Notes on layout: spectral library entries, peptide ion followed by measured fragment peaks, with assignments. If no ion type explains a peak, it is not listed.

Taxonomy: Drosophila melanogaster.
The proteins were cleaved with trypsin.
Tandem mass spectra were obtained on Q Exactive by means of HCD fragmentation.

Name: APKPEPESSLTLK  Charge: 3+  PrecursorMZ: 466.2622
> 102.055|16 = immonium E
> 129.102|100 = y1-H2O
> 130.086|26 = y1-NH3
> 141.102|14 = a2
> 147.113|37 = y1
> 169.097|14 = b2
> 260.196|16 = y2
> 310.674|8 = b6(2+)
> 361.244|11 = y3
> 437.747|7 = y8(2+)
> 523.288|21 = b5
> 561.362|9 = y5
> 617.324|10 = b12-NH3(2+)
> 648.394|32 = y6
> 759.432|15 = y7-H2O
> 777.431|8 = y7
> 874.486|13 = y8
> 1100.584|12 = y10
Confidence: very strong